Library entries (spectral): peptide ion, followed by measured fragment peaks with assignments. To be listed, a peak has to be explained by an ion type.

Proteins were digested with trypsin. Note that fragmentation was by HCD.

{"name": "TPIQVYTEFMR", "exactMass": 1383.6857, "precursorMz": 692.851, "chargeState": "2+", "peaks": [[120.081, 100, "F immonium"], [136.076, 36, "Y immonium"], [171.114, 31, "a2"], [175.120, 30, "y1"], [199.108, 16, "b2"], [846.382, 22, "y6"], [945.456, 21, "y7"], [1073.516, 25, "y8"], [1186.601, 11, "y9"]]}
Match confidence: very high

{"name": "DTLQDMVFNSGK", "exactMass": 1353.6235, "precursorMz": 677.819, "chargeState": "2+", "peaks": [[120.082, 21, "F immonium"], [129.103, 21, "y1-H2O"], [147.114, 15, "y1"], [187.145, 18, "internal TL-CO"], [189.088, 61, "a2"], [199.072, 39, "b2-H2O"], [204.136, 25, "y2"], [215.140, 9, "internal TL"], [217.083, 65, "b2"], [242.151, 31, "internal LQ"], [244.094, 20, "internal QD"], [247.075, 18, "internal DM"], [291.168, 49, "y3"], [312.157, 57, "b3-H2O"], [330.170, 9, "b3"], [346.143, 15, "internal DMV"], [357.177, 21, "internal LQD"], [375.135, 9, "internal QDM"], [388.187, 19, "y4-NH3"], [405.211, 65, "y4"], [504.239, 16, "y9-H2O²⁺"], [535.254, 15, "y5-NH3"], [552.280, 100, "y5"], [573.255, 9, "b5"], [651.348, 45, "y6"], [782.387, 39, "y7"], [880.393, 9, "y8-NH3"], [897.417, 83, "y8"], [1008.452, 50, "y9-NH3"], [1025.474, 39, "y9"]]}
Match confidence: very high